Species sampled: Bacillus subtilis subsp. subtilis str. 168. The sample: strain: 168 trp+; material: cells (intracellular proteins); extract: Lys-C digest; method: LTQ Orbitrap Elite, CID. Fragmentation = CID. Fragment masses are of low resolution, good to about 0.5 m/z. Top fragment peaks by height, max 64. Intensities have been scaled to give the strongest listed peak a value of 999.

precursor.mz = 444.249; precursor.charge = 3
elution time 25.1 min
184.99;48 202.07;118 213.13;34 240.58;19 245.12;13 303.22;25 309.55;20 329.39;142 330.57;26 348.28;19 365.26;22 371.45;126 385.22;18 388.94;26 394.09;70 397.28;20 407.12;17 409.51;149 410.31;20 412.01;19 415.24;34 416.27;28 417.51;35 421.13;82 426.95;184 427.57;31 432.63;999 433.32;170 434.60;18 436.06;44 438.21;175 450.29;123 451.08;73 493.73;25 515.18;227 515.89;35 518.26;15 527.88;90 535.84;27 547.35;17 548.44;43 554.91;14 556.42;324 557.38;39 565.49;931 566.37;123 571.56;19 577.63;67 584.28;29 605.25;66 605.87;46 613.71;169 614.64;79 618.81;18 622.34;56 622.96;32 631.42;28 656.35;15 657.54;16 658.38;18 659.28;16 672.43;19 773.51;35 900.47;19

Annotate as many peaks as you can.
184.99 -> b2-NH3 | 202.07 -> b2 | 303.22 -> b3 | 329.39 -> y5 2+ | 438.21 -> parent-H2O 3+ | 450.29 -> y7 2+ | 515.18 -> y8 2+ | 556.42 -> y9-H2O 2+ | 565.49 -> y9 2+ | 613.71 -> y10-H2O 2+ or y10-NH3 2+ | 622.34 -> y10 2+

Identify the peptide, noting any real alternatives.
1) SNTELELLRQK (almost certain)